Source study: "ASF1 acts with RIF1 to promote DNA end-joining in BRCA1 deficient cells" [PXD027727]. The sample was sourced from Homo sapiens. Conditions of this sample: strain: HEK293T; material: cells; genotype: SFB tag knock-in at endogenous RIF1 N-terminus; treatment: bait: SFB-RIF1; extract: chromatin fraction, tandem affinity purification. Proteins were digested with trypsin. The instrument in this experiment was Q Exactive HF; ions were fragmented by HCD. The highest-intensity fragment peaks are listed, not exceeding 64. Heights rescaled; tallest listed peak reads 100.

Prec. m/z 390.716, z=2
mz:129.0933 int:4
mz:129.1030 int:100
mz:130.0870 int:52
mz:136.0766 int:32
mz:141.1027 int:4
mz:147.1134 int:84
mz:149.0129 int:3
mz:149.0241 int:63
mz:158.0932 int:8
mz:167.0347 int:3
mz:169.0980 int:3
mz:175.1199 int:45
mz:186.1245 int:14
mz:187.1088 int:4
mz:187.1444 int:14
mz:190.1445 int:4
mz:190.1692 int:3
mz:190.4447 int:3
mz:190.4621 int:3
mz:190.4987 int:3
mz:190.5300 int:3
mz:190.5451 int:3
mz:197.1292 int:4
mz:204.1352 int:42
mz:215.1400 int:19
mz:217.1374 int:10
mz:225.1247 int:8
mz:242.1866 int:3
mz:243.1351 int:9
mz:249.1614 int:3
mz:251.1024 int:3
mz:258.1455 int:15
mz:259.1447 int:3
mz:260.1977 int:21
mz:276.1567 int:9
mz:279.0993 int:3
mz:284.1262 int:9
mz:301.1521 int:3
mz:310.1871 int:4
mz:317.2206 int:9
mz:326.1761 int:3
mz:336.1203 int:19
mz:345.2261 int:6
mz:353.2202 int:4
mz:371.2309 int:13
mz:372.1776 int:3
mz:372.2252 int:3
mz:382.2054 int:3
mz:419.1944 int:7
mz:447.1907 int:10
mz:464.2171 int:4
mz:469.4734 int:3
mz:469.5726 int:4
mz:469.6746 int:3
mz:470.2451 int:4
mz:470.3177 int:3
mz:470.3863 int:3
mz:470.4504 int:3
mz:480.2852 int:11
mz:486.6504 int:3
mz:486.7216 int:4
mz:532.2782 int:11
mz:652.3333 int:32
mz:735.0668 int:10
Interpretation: KGDYLGK
How sure: near certain, 99%
Matched intensity: 54%
Cleavages seen: 6 of 6
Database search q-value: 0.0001
Source protein: CTP synthase 1 (CTPS1, P17812)
Position in protein: 103-109
Taxon: Homo sapiens
Neutral mass: 779.417 Da
Residues the ladder does not order: none
Explained peaks:
mz:129.0933 int:4 ?
mz:129.1030 int:100 y1-H2O
mz:130.0870 int:52 y1-NH3
mz:136.0766 int:32 imm Y
mz:141.1027 int:4 ?
mz:147.1134 int:84 y1
mz:149.0129 int:3 ?
mz:149.0241 int:63 ?
mz:158.0932 int:8 ?
mz:167.0347 int:3 ?
mz:169.0980 int:3 b2-NH3
mz:175.1199 int:45 ?
mz:186.1245 int:14 b2
mz:187.1088 int:4 y2-NH3
mz:187.1444 int:14 ?
mz:190.1445 int:4 ?
mz:190.1692 int:3 ?
mz:190.4447 int:3 ?
mz:190.4621 int:3 ?
mz:190.4987 int:3 ?
mz:190.5300 int:3 ?
mz:190.5451 int:3 ?
mz:197.1292 int:4 ?
mz:204.1352 int:42 y2
mz:215.1400 int:19 ?
mz:217.1374 int:10 ?
mz:225.1247 int:8 ?
mz:242.1866 int:3 ?
mz:243.1351 int:9 ?
mz:249.1614 int:3 ?
mz:251.1024 int:3 ?
mz:258.1455 int:15 ?
mz:259.1447 int:3 ?
mz:260.1977 int:21 ?
mz:276.1567 int:9 ?
mz:279.0993 int:3 ?
mz:284.1262 int:9 b3-NH3
mz:301.1521 int:3 b3
mz:310.1871 int:4 ?
mz:317.2206 int:9 y3
mz:326.1761 int:3 ?
mz:336.1203 int:19 int(GDY)
mz:345.2261 int:6 ?
mz:353.2202 int:4 ?
mz:371.2309 int:13 ?
mz:372.1776 int:3 ?
mz:372.2252 int:3 ?
mz:382.2054 int:3 p-NH3++
mz:419.1944 int:7 ?
mz:447.1907 int:10 b4-NH3
mz:464.2171 int:4 b4
mz:469.4734 int:3 ?
mz:469.5726 int:4 ?
mz:469.6746 int:3 ?
mz:470.2451 int:4 ?
mz:470.3177 int:3 ?
mz:470.3863 int:3 ?
mz:470.4504 int:3 ?
mz:480.2852 int:11 y4
mz:486.6504 int:3 ?
mz:486.7216 int:4 ?
mz:532.2782 int:11 ?
mz:652.3333 int:32 y6
mz:735.0668 int:10 ?